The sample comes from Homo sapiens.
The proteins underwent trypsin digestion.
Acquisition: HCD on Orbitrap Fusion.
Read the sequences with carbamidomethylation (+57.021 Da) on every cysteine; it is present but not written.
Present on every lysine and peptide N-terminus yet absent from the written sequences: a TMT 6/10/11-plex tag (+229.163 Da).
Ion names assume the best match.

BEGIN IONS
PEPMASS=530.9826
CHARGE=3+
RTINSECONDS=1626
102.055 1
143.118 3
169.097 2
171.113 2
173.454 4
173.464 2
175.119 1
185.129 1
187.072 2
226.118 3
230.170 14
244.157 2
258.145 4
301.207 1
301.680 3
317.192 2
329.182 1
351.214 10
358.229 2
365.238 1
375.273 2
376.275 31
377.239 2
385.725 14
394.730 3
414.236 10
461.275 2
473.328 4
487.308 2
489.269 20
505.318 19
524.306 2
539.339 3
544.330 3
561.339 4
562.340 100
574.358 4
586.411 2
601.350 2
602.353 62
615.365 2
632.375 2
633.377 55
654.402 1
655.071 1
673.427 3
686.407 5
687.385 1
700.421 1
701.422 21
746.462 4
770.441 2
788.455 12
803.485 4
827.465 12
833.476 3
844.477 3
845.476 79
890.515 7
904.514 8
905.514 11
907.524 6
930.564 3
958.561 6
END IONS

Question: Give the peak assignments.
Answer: {"102.06": "immonium E", "143.12": "internal GL-CO", "171.11": "internal GL", "185.13": "internal LA", "187.07": "internal GE", "230.17": "whole tag", "244.16": "y2-H2O 2+", "258.15": "internal SGL", "301.21": "b1", "317.19": "y4 2+", "329.18": "internal SGLA", "358.23": "b2", "376.28": "y1", "461.28": "a3", "487.31": "y2-H2O", "489.27": "b3", "505.32": "y2", "544.33": "y3-H2O", "562.34": "y3", "574.36": "a4", "602.35": "b4", "615.37": "y4-H2O", "633.38": "y4", "673.43": "a5", "701.42": "b5", "746.46": "y5", "770.44": "b6-H2O", "788.46": "b6", "803.49": "y6", "827.47": "b7-H2O", "845.48": "b7", "890.52": "y7", "930.56": "a8", "958.56": "b8"}

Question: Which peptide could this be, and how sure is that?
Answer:
* AGMLVSGLAGEK (firm)

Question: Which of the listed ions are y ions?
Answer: y1, y2, y3, y4, y5, y6 and y7.